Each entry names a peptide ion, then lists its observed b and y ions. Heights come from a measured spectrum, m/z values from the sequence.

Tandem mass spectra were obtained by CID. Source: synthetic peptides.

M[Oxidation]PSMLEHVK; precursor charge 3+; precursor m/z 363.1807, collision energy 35
470.750 (100) [y8^2+]
313.187 (33) [y5^2+]
422.223 (29) [y7^2+]
147.113 (19) [y1]
463.168 (18) [b4]
512.283 (11) [y4]
256.645 (10) [y4^2+]
625.367 (9) [y5]
383.240 (8) [y3]
246.181 (7) [y2]
332.127 (5) [b3]
245.095 (5) [b2]
192.124 (5) [y3^2+]
421.680 (5) [b7^2+]
378.707 (4) [y6^2+]
576.252 (3) [b5]
756.407 (2) [y6]
843.439 (1) [y7]
705.295 (1) [b6]
842.354 (1) [b7]

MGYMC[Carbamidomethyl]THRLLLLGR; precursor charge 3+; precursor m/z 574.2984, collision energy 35
795.424 (100) [y13^2+]
685.381 (52) [y11^2+]
766.913 (36) [y12^2+]
619.861 (31) [y10^2+]
458.309 (14) [y4]
519.209 (11) [b8^2+]
539.846 (11) [y9^2+]
489.322 (9) [y8^2+]
420.793 (9) [y7^2+]
632.293 (9) [b10^2+]
352.133 (8) [b3]
688.835 (8) [b11^2+]
684.477 (7) [y6]
483.173 (4) [b4]
345.224 (4) [y3]
745.377 (3) [b12^2+]
773.888 (2) [b13^2+]
189.069 (2) [b2]
744.251 (2) [b6]
881.310 (2) [b7]
571.393 (1) [y5]
175.119 (1) [y1]
229.658 (1) [y4^2+]
441.159 (1) [b7^2+]
977.637 (1) [y8]
232.140 (1) [y2]
173.116 (1) [y3^2+]
286.200 (1) [y5^2+]
575.751 (1) [b9^2+]
1037.411 (1) [b8]

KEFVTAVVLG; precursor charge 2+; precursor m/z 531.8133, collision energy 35
874.503 (100) [b8]
775.435 (36) [b7]
504.282 (18) [b4]
189.123 (13) [y2]
288.192 (10) [y3]
676.366 (7) [b6]
559.345 (6) [y6]
605.329 (6) [b5]
458.297 (4) [y5]
387.260 (3) [y4]
934.524 (2) [y9]
405.213 (1) [b3]
658.413 (1) [y7]
258.145 (1) [b2]
805.482 (1) [y8]
338.687 (1) [b6^2+]
303.168 (1) [b5^2+]
987.587 (1) [b9]

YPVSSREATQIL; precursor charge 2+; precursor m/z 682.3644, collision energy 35
616.817 (100) [b11^2+]
560.275 (94) [b10^2+]
1119.543 (34) [b10]
1004.537 (22) [y9]
674.372 (21) [y6]
890.437 (17) [b8]
991.484 (13) [b9]
600.833 (13) [y11^2+]
552.306 (13) [y10^2+]
1103.605 (10) [y10]
917.505 (7) [y8]
245.186 (7) [y2]
360.192 (7) [b3]
261.123 (6) [b2]
819.400 (5) [b7]
474.292 (4) [y4]
690.357 (3) [b6]
830.473 (3) [y7]
447.224 (3) [b4]
496.246 (2) [b9^2+]
373.245 (2) [y3]
1232.627 (2) [b11]
534.256 (1) [b5]
1200.658 (1) [y11]
545.329 (1) [y5]
502.772 (1) [y9^2+]
445.722 (1) [b8^2+]
459.256 (1) [y8^2+]

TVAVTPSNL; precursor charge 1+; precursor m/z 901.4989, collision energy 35
430.230 (100) [y4]
531.277 (34) [y5]
701.383 (18) [y7]
770.404 (12) [b8]
630.346 (11) [y6]
472.277 (6) [b5]
656.361 (3) [b7]
333.177 (1) [y3]
569.329 (1) [b6]
371.229 (1) [b4]
272.160 (1) [b3]
800.451 (1) [y8]

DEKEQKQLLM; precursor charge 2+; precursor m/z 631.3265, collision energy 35
573.813 (100) [y9^2+]
556.801 (82) [b9^2+]
509.292 (43) [y8^2+]
500.259 (29) [b8^2+]
999.511 (22) [b8]
502.214 (22) [b4]
889.481 (21) [y7]
758.368 (19) [b6]
760.439 (15) [y6]
886.427 (11) [b7]
263.142 (11) [y2]
245.077 (10) [b2]
1017.576 (7) [y8]
504.285 (7) [y4]
443.717 (7) [b7^2+]
1112.595 (6) [b9]
373.172 (4) [b3]
376.226 (3) [y3]
445.244 (3) [y7^2+]
1146.619 (1) [y9]

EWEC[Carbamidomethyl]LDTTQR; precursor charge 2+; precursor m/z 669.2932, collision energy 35
620.300 (100) [y5]
893.415 (47) [y7]
505.273 (41) [y4]
733.384 (38) [y6]
404.225 (32) [y3]
1022.457 (24) [y8]
511.732 (16) [y8^2+]
303.178 (12) [y2]
718.286 (7) [b5]
447.211 (6) [y7^2+]
833.313 (6) [b6]
445.172 (4) [b3]
604.772 (4) [y9^2+]
605.202 (4) [b4]
316.129 (4) [b2]
934.361 (3) [b7]
1163.467 (3) [b9]
1035.409 (3) [b8]
367.196 (1) [y6^2+]
1208.536 (1) [y9]

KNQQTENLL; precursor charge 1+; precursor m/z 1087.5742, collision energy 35
956.480 (100) [b8]
843.396 (21) [b7]
729.353 (21) [b6]
959.479 (8) [y8]
845.436 (7) [y7]
600.310 (4) [b5]
717.378 (4) [y6]
499.262 (3) [b4]
371.204 (2) [b3]
589.319 (1) [y5]
359.229 (1) [y3]
488.271 (1) [y4]

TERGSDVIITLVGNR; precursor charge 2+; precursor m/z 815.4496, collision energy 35
984.620 (100) [y9]
646.279 (91) [b6]
700.404 (38) [y13^2+]
558.336 (32) [y5]
772.468 (27) [y7]
1243.700 (20) [y12]
659.383 (17) [y6]
885.552 (13) [y8]
971.516 (13) [b9]
346.183 (12) [y3]
728.394 (12) [b14^2+]
387.199 (12) [b3]
593.327 (11) [b11^2+]
445.252 (11) [y4]
1455.780 (11) [b14]
858.432 (11) [b8]
764.926 (10) [y14^2+]
1185.647 (10) [b11]
745.348 (9) [b7]
531.252 (8) [b5]
444.220 (8) [b4]
1186.679 (7) [y11]
1284.716 (6) [b12]
1072.563 (6) [b10]
550.327 (6) [y10^2+]
1099.647 (6) [y10]
373.177 (6) [b7^2+]
486.261 (6) [b9^2+]
671.372 (5) [b13^2+]
1341.737 (4) [b13]
443.279 (4) [y8^2+]
536.785 (4) [b10^2+]
622.354 (4) [y12^2+]
289.162 (2) [y2]
1399.802 (1) [y13]
231.098 (1) [b2]

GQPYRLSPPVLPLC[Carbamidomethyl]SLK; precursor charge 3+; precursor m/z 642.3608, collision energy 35
870.497 (100) [y15^2+]
562.331 (52) [y10^2+]
604.843 (23) [b11^2+]
802.421 (17) [b7]
717.396 (15) [y6]
548.301 (5) [b10^2+]
359.202 (4) [y6^2+]
605.847 (4) [y11^2+]
1026.602 (4) [y9]
450.240 (4) [b8^2+]
830.480 (3) [y7]
401.714 (3) [b7^2+]
415.744 (3) [y7^2+]
498.767 (2) [b9^2+]
1123.654 (2) [y10]
186.087 (1) [b2]
1208.679 (1) [b11]
513.804 (1) [y9^2+]
821.971 (1) [y14^2+]
1095.595 (1) [b10]
715.389 (1) [b6]
929.549 (1) [y8]
507.260 (1) [y4]
620.344 (1) [y5]
833.443 (1) [b15^2+]
789.927 (1) [b14^2+]
358.198 (1) [b6^2+]
653.369 (1) [b12^2+]
889.985 (1) [b16^2+]
899.473 (1) [b8]
1210.686 (1) [y11]
283.140 (1) [b3]
602.305 (1) [b5]
347.229 (1) [y3]
740.439 (1) [y13^2+]
709.911 (1) [b13^2+]
996.526 (1) [b9]
465.278 (1) [y8^2+]
662.389 (1) [y12^2+]
446.203 (1) [b4]
260.197 (1) [y2]
254.133 (1) [y4^2+]
1323.771 (1) [y12]

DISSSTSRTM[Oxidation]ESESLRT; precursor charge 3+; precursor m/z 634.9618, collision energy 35
837.884 (100) [y15^2+]
794.368 (15) [y14^2+]
750.852 (13) [y13^2+]
707.336 (11) [y12^2+]
892.410 (10) [b16^2+]
229.118 (6) [b2]
656.812 (5) [y11^2+]
476.283 (4) [y4]
821.400 (4) [y7]
613.296 (3) [y10^2+]
606.264 (3) [b11^2+]
714.301 (3) [b13^2+]
605.325 (2) [y5]
692.357 (2) [y6]
757.817 (2) [b14^2+]
316.150 (2) [b3]
649.780 (2) [b12^2+]
535.245 (2) [y9^2+]
814.359 (2) [b15^2+]
834.395 (2) [b8]
591.262 (2) [b6]
541.743 (1) [b10^2+]
389.251 (1) [y3]
490.214 (1) [b5]
276.167 (1) [y2]
403.182 (1) [b4]
1069.483 (1) [y9]
484.721 (1) [y8^2+]
678.294 (1) [b7]
968.435 (1) [y8]
417.701 (1) [b8^2+]
468.225 (1) [b9^2+]
894.426 (1) [y16^2+]
935.443 (1) [b9]
411.204 (1) [y7^2+]
1082.478 (1) [b10]
1211.521 (1) [b11]
303.166 (1) [y5^2+]
1298.553 (1) [b12]

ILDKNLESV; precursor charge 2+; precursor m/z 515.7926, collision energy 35
804.410 (100) [y7]
826.467 (72) [b7]
457.253 (33) [b8^2+]
227.175 (31) [b2]
205.118 (30) [y2]
913.499 (17) [b8]
697.424 (17) [b6]
917.494 (9) [y8]
689.383 (6) [y6]
342.202 (5) [b3]
334.161 (5) [y3]
413.737 (4) [b7^2+]
470.297 (3) [b4]
459.251 (3) [y8^2+]
561.288 (3) [y5]
584.340 (2) [b5]
447.245 (1) [y4]
345.195 (1) [y6^2+]
402.709 (1) [y7^2+]

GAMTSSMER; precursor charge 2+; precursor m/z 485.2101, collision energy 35
421.181 (100) [y7^2+]
710.314 (69) [y6]
609.266 (68) [y5]
522.234 (46) [y4]
361.154 (39) [b4]
448.186 (23) [b5]
435.202 (15) [y3]
260.106 (12) [b3]
841.354 (10) [y7]
304.162 (9) [y2]
535.218 (7) [b6]
355.661 (7) [y6^2+]
795.301 (5) [b8]
175.119 (5) [y1]
666.259 (4) [b7]
456.699 (2) [y8^2+]
305.137 (1) [y5^2+]

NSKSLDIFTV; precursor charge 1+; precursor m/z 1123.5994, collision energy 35
905.473 (100) [b8]
758.404 (89) [b7]
1006.520 (75) [b9]
645.320 (53) [b6]
922.524 (29) [y8]
530.293 (16) [b5]
1009.556 (10) [y9]
417.209 (4) [b4]
794.429 (3) [y7]
330.177 (2) [b3]
366.202 (2) [y3]
707.397 (2) [y6]
594.313 (1) [y5]
479.286 (1) [y4]